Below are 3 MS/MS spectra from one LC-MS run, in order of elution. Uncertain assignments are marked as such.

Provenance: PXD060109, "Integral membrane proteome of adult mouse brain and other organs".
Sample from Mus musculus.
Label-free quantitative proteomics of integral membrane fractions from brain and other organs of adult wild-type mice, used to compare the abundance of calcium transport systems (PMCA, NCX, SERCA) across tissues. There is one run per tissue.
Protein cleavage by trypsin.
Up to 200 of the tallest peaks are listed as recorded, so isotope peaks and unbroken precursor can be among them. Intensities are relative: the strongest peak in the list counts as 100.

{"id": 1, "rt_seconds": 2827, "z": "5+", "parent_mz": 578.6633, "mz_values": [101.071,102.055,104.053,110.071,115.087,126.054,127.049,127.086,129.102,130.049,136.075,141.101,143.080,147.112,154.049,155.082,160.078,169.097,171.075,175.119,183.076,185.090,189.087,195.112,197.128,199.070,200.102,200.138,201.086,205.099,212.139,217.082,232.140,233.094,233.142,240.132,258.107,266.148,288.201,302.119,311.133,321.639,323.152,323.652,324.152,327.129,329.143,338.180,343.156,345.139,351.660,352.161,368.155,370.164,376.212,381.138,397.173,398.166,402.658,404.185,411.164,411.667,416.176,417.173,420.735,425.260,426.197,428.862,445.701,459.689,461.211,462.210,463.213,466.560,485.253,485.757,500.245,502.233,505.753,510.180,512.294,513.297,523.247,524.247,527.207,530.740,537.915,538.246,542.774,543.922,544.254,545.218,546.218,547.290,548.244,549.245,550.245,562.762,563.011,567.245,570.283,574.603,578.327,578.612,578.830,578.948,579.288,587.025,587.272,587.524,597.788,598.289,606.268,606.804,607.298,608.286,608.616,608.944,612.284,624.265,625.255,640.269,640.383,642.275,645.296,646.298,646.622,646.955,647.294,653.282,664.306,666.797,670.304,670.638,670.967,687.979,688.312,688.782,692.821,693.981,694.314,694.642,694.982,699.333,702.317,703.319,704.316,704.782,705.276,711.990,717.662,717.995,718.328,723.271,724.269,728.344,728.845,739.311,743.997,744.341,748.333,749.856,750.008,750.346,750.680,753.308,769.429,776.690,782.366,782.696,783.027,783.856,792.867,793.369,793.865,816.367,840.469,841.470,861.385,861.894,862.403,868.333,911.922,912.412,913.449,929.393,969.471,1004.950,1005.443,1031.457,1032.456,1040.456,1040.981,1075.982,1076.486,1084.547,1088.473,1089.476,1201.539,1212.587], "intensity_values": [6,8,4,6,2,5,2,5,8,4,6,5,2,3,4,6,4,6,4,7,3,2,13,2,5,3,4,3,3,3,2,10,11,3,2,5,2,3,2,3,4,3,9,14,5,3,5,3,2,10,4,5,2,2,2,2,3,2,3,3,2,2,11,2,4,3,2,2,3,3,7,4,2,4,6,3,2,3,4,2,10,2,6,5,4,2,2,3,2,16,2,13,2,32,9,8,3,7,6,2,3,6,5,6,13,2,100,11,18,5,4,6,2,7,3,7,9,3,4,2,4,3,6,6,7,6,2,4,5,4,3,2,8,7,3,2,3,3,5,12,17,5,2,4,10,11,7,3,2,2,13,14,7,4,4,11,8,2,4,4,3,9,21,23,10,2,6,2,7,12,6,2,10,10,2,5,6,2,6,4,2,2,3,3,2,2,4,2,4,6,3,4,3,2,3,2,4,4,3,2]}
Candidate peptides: {"SEQAEPPAAADTHEAGDQN(deam)EAEKSHLR": "75%", "SEQAEPPAAADTHEAGDQ(deam)NEAEKSHLR": "25%"}
These differ only in where the modification sits.
Peak identities under the best match:
101.071,imm. Q
102.055,imm. E
110.071,imm. H
175.119,y_1
189.087,a_2
199.070,b_2-H2O
217.082,b_2
240.132,internal PAA
258.107,internal AAD
266.148,internal PPA
288.201,y_2
311.133,internal EQA-H2O
324.152,internal EPP
327.129,b_3-H2O
329.143,internal EQA
338.180,internal SHL
345.139,b_3
368.155,internal THE
376.212,y_6-H2O++
398.166,b_4-H2O
416.176,b_4
420.735,y_7++
425.260,y_3
426.197,internal QAEP
485.253,y_8++
485.757,y_8++ isotope
512.294,y_4
513.297,y_4 isotope
523.247,internal PPAAAD
527.207,b_5-H2O
542.774,y_9++
545.218,b_5
546.218,b_5 isotope
574.603,y_15+++
597.788,y_10-H2O++
598.289,y_10-NH3++
606.804,y_10++
608.286,y_16+++
608.616,y_16+++ isotope
624.265,b_6-H2O
625.255,b_6-NH3
640.383,y_5
642.275,b_6
646.622,y_17+++
646.955,y_17+++ isotope
647.294,y_17+++ 2nd isotope
653.282,b_13++
664.306,y_11++
670.304,y_18+++
670.638,y_18+++ isotope
670.967,y_18+++ 2nd isotope
692.821,y_12++
693.981,y_19+++
694.314,y_19+++ isotope
717.662,y_20+++
717.995,y_20+++ isotope
718.328,y_20+++ 2nd isotope
728.344,y_13++
728.845,y_13++ isotope
739.311,b_7
750.008,y_21+++
750.346,y_21+++ isotope
750.680,y_21+++ 2nd isotope
769.429,y_6
782.366,y_22+++
782.696,y_22+++ isotope
783.027,y_22+++ 2nd isotope
783.856,y_14-H2O++
792.867,y_14++
793.369,y_14++ isotope
793.865,y_14++ 2nd isotope
840.469,y_7
841.470,y_7 isotope
861.385,y_15++
861.894,y_15++ isotope
862.403,y_15++ 2nd isotope
911.922,y_16++
1004.950,y_18++
1005.443,y_18++ isotope
1031.457,y_19-H2O++
1040.456,y_19++
1075.982,y_20++
1076.486,y_20++ isotope
1084.547,y_9
1212.587,y_10

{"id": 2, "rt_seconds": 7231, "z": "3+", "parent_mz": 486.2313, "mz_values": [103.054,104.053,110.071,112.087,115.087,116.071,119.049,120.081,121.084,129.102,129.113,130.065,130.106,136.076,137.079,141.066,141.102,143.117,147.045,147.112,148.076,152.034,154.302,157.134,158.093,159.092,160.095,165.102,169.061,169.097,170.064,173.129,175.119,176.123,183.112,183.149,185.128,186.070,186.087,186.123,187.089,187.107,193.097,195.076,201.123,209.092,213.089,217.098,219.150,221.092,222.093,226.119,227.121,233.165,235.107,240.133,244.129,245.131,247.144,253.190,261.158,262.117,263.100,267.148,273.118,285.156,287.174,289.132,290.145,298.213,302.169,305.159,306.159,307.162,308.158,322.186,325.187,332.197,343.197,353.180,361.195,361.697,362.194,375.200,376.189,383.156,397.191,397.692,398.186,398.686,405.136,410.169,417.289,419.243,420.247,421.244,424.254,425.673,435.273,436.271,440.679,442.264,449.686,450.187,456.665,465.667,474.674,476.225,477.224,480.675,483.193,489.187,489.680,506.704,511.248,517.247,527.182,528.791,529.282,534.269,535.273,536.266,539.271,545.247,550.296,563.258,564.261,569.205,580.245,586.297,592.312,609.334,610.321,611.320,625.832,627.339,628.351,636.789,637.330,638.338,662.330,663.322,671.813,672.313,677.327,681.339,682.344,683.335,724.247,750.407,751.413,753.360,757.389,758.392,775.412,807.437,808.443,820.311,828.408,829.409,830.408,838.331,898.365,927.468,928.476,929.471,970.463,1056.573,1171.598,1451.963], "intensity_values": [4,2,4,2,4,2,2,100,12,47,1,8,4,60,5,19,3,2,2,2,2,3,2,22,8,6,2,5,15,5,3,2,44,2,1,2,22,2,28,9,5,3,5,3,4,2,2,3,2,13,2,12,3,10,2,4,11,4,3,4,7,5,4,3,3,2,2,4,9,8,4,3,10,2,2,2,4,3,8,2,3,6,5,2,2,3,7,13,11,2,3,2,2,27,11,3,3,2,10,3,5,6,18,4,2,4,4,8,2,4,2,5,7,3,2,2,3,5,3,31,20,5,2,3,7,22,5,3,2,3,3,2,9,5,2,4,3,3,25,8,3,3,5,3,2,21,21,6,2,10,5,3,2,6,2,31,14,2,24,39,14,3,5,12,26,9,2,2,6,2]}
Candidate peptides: {"LALFNPDVSWDR + an aluminium ion in place of three protons (+23.958 Da) (site open)": "90%"}
Peak identities:
112.087,imm. R-NH3
120.081,imm. F
121.084,imm. F isotope
129.113,imm. R
157.134,a_2
158.093,y_1-NH3
159.092,imm. W
160.095,imm. W isotope
175.119,y_1
176.123,y_1 isotope
185.128,b_2
273.118,y_2-NH3
290.145,y_2
298.213,b_3
332.197,internal ALF
375.200,internal LFN
440.679,y_7-H2O++
449.686,y_7++
450.187,y_7++ isotope
476.225,y_3
477.224,y_3 isotope
506.704,y_8++
545.247,y_4-H2O
563.258,y_4
564.261,y_4 isotope
580.245,y_9++
636.789,y_10++
662.330,y_5
898.365,y_7

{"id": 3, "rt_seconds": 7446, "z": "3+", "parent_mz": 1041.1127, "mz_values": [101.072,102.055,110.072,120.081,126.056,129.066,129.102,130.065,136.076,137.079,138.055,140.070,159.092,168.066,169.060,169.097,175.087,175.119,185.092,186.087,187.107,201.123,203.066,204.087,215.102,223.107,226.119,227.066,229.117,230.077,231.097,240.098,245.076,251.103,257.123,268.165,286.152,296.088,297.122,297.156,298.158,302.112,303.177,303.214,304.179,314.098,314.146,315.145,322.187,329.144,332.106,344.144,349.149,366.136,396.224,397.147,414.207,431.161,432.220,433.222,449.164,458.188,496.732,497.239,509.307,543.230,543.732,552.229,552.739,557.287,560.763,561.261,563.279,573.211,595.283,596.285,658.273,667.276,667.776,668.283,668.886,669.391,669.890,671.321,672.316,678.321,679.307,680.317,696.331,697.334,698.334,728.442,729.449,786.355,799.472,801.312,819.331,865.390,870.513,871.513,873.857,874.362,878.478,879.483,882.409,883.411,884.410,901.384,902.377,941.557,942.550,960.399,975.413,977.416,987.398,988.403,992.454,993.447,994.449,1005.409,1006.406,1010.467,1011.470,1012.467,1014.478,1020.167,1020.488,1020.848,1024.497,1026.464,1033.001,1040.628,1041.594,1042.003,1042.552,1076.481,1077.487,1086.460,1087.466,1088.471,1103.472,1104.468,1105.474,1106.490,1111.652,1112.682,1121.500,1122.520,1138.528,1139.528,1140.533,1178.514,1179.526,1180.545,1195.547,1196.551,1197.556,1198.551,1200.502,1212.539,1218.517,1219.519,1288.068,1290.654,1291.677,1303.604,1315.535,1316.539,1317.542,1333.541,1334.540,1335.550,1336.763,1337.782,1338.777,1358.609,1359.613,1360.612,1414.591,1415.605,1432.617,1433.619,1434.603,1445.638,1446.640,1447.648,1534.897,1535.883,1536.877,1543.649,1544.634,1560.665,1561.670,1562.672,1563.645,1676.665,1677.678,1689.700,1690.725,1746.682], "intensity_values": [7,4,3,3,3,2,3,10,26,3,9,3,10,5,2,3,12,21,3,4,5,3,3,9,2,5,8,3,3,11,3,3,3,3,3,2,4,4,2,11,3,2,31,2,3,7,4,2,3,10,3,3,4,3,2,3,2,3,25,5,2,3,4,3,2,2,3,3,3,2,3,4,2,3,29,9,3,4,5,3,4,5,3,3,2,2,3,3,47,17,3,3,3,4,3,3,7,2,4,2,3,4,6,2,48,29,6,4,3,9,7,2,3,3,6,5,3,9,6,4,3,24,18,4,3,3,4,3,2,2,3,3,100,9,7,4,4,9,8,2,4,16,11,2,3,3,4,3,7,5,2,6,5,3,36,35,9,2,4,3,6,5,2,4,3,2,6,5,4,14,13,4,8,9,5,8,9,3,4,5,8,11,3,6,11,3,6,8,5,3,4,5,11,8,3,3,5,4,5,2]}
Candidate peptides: {"ETW(ox)DDRWVNDVEDSYGQQWTYEQR": "65%", "other": "35%"}
Peak identities:
101.072,imm. Q
102.055,a_1
136.076,imm. Y
137.079,imm. Y isotope
159.092,imm. W
175.119,y_1
186.087,internal GQ
187.107,internal DV-CO
201.123,internal VE-CO
203.066,internal DS
215.102,internal DV
223.107,internal SY-CO
227.066,internal ED-H2O
229.117,internal VE
230.077,internal ND
231.097,b_2
245.076,internal ED
251.103,internal SY
257.123,internal QQ
286.152,y_2-NH3
303.177,y_2
304.179,y_2 isotope
314.098,internal EDS-H2O
314.146,internal GQQ
315.145,internal QW
329.144,internal VND
332.106,internal EDS
344.144,internal DVE
349.149,internal YGQ
414.207,y_3-H2O
432.220,y_3
433.222,y_3 isotope
458.188,internal NDVE
496.732,y_7-H2O++
543.732,b_8-H2O++
552.739,b_8++
560.763,y_8-H2O++
561.261,y_8-H2O++ isotope
595.283,y_4
596.285,y_4 isotope
658.273,b_10-H2O++
667.276,b_10++
667.776,b_10++ isotope
668.283,b_10++ 2nd isotope
678.321,y_5-H2O
679.307,y_5-NH3
696.331,y_5
697.334,y_5 isotope
698.334,y_5 2nd isotope
801.312,b_6-H2O
819.331,b_6
865.390,y_6-NH3
882.409,y_6
883.411,y_6 isotope
884.410,y_6 2nd isotope
977.416,a_7
987.398,b_7-H2O
988.403,b_7-H2O isotope
992.454,y_7-H2O
993.447,y_7-NH3
994.449,y_7-NH3 isotope
1005.409,b_7
1006.406,b_7 isotope
1010.467,y_7
1011.470,y_7 isotope
1012.467,y_7 2nd isotope
1076.481,a_8
1077.487,a_8 isotope
1086.460,b_8-H2O
1087.466,b_8-H2O isotope
1088.471,b_8-H2O 2nd isotope
1104.468,b_8
1105.474,b_8 isotope
1121.500,y_8-NH3
1138.528,y_8
1139.528,y_8 isotope
1140.533,y_8 2nd isotope
1178.514,y_9-NH3
1179.526,y_9-NH3 isotope
1195.547,y_9
1196.551,y_9 isotope
1197.556,y_9 2nd isotope
1198.551,y_9 3rd isotope
1200.502,b_9-H2O
1218.517,b_9
1219.519,b_9 isotope
1315.535,b_10-H2O
1316.539,b_10-H2O isotope
1317.542,b_10-H2O 2nd isotope
1333.541,b_10
1334.540,b_10 isotope
1335.550,b_10 2nd isotope
1358.609,y_10
1359.613,y_10 isotope
1360.612,y_10 2nd isotope
1414.591,b_11-H2O
1415.605,b_11-H2O isotope
1432.617,b_11
1433.619,b_11 isotope
1445.638,y_11
1543.649,b_12-H2O
1544.634,b_12-NH3
1560.665,y_12
1676.665,b_13
1677.678,b_13 isotope
1689.700,y_13
1746.682,b_14-NH3